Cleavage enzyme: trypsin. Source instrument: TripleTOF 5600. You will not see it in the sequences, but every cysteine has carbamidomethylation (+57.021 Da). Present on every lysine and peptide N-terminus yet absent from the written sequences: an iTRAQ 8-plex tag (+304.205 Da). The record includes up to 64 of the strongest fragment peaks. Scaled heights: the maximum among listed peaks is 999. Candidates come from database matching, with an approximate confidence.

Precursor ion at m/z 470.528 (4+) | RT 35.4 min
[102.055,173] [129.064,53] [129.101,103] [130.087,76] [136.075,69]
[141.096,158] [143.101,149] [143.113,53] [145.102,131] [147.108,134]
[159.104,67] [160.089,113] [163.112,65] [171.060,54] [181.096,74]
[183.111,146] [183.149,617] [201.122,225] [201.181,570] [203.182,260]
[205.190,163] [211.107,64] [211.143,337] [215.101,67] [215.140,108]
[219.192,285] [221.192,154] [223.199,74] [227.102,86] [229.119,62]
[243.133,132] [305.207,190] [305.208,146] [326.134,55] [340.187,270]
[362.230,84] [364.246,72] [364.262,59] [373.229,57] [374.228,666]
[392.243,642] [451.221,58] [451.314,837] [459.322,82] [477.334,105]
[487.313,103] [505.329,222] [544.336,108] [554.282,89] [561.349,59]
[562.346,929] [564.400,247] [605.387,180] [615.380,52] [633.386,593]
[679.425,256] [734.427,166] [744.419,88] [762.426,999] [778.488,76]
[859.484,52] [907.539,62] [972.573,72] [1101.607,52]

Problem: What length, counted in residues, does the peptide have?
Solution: 12 residues.

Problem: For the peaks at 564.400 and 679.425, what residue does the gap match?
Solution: A difference of 115.025 is observed; it matches aspartate (D), residue mass 115.027.

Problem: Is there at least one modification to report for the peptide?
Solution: None.

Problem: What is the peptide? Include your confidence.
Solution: SLGAEPLEVDLK (secure, 99%)

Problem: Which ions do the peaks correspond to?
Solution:
451.314  y1
564.400  y2
679.425  y3
778.488  y4
907.539  y5
392.243  b1
505.329  b2
562.346  b3
633.386  b4
762.426  b5
859.484  b6
972.573  b7
1101.607  b8
487.313  b2-H2O
544.336  b3-H2O
615.380  b4-H2O
744.419  b5-H2O
364.246  a1
477.334  a2
605.387  a4
183.149  PL-CO internal
201.122  EV-CO internal
211.107  EV-H2O internal
211.143  PL internal
215.101  VD internal
215.140  LE-CO internal
227.102  EP internal
229.119  EV internal
243.133  LE internal
340.187  EPL internal
554.282  PLEVD internal
102.055  immonium E

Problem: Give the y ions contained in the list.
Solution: y1, y2, y3, y4 and y5.

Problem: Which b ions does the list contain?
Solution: b1, b2, b3, b4, b5, b6, b7 and b8.

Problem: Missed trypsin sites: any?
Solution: No missed sites.

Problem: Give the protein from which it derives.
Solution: NAD(P) transhydrogenase, mitochondrial (Nnt, Q61941), residues 268 to 279.